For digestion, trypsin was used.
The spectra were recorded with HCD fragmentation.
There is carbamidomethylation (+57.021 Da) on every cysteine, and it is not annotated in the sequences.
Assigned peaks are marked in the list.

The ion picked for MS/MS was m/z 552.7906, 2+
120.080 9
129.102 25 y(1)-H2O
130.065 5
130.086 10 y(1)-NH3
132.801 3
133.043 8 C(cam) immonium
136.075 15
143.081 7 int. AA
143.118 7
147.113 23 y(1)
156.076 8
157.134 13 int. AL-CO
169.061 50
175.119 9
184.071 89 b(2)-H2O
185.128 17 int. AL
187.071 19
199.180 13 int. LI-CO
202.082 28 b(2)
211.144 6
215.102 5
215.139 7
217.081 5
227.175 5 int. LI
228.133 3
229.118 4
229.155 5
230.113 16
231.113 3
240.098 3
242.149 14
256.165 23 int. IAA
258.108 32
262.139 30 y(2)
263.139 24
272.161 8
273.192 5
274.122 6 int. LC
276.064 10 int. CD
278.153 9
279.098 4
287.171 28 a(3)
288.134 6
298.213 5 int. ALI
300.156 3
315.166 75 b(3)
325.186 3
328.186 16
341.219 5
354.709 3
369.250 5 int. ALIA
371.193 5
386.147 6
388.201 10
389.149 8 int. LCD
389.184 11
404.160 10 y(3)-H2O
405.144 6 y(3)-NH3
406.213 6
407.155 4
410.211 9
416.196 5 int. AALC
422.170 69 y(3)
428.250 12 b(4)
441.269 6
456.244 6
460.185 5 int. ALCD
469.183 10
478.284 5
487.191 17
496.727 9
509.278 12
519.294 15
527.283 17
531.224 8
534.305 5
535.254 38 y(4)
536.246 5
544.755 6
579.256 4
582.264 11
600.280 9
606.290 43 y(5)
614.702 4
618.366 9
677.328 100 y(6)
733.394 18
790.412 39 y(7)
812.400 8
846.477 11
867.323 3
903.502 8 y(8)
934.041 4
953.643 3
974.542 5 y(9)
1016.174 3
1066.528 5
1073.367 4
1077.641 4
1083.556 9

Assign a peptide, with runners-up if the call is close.
[Carbamyl]-SALIAALCDK
Probability: 0.99
Other possibilities: none found

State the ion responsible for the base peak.
The ion y(6) accounts for m/z 677.328: the last 6 residues (AALCDK), charge 1+.

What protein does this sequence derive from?
Immunity-related GTPase family Q protein (IRGQ, Q8WZA9), residues 21 to 30.

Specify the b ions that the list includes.
b2, b3 and b4.

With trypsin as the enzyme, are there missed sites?
No site was missed.